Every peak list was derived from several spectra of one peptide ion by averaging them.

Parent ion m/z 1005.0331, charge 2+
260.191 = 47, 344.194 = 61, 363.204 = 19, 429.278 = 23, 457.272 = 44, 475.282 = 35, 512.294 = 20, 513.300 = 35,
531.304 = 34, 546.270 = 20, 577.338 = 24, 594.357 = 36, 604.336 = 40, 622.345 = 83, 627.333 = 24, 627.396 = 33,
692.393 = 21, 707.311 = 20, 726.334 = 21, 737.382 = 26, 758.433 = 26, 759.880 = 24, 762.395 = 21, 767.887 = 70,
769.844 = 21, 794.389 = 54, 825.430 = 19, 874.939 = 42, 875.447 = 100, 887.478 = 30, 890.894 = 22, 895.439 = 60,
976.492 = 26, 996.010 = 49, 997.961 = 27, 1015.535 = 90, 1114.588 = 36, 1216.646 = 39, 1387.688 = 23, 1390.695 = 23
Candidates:
1. LFTLFN[+0.9840]GTVGAENIAAELK (very strong, 99%)
Modifications: deamidation on N6
Explained intensity: 65%
Residues whose order the peaks leave open: L1-F2, T3-L4, G10-A11, N13-I14, A15-E17, L18-K19
Peak identities:
260.191 y_2
344.194 b_3-H2O
457.272 b_4-H2O
475.282 b_4
513.300 y_5-H2O
531.304 y_5
594.357 a_5
604.336 b_5-H2O
622.345 b_5
737.382 b_6
758.433 y_7
767.887 y_15++
794.389 b_7
874.939 y_17++
887.478 y_8
895.439 b_8
976.492 b_9-H2O
996.010 prec-H2O++
1015.535 y_10
1114.588 y_11
1387.688 y_14

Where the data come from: The sample was taken from Zea mays. MS2 fragmentation method: CID.